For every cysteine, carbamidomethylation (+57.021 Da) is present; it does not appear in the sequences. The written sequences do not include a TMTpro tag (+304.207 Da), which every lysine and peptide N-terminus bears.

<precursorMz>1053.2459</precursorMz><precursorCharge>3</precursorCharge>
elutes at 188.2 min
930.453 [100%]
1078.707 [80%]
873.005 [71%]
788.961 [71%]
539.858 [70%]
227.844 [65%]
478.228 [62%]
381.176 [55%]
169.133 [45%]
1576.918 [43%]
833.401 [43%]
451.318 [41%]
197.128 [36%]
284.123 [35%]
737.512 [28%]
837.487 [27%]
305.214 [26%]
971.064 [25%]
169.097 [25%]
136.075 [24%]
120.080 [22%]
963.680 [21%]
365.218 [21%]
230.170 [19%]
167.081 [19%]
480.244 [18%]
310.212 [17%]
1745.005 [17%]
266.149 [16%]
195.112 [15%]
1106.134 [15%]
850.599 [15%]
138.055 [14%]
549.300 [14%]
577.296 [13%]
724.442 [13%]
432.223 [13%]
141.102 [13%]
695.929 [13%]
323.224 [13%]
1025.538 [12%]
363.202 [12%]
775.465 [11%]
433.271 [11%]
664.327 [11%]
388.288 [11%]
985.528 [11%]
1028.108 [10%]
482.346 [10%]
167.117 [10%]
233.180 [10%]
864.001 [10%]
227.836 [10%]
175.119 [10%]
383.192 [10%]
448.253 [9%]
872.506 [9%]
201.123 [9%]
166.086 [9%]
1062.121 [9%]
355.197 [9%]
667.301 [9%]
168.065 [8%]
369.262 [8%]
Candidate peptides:
1. KILDPNTGEPAPVLSSPPPADVSTF, 99%
Modified residues: only the fixed ones
Chemical formula: C131[13C]14H231N29[15N]4O44
Backbone bonds with an ion: 13 of 24
Source protein: Ran GTPase-activating protein 1 (RANGAP1, P46060)
Peptide ends: one end was not made by the enzyme
Explained peaks:
120.080  F immonium
141.102  int(PA-CO)
166.086  y1
167.117  int(PP-CO)
169.097  int(PA)
169.133  int(PV-CO)
195.112  int(PP)
197.128  int(PV)
201.123  int(LS)
266.149  int(PAP)
284.123  int(GEP)
305.214  cleaved tag
310.212  int(PVL)
363.202  int(PPPA)
365.218  int(PAPV)
369.262  b1²⁺
381.176  int(PPAD)
383.192  int(PADV)
478.228  int(PPPAD)
480.244  int(PPADV)
482.346  b3²⁺
539.858  b4²⁺
577.296  int(PPPADV)
695.929  b7²⁺
724.442  b8²⁺
737.512  b1
788.961  b9²⁺
833.401  y8
837.487  b10²⁺
850.599  b2
864.001  b11-H2O²⁺
873.005  b11²⁺
930.453  y9
963.680  b3
971.064  b13²⁺
1062.121  b15-H2O²⁺
1078.707  b4
1106.134  b16-NH3²⁺
1576.918  b9
1745.005  b11

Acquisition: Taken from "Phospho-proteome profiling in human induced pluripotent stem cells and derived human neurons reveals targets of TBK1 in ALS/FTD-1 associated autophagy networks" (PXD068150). Organism: Homo sapiens. Experimental condition: method: TMTpro 18-plex, Orbitrap HCD MS2. Protease: trypsin. Spectra were acquired by HCD fragmentation.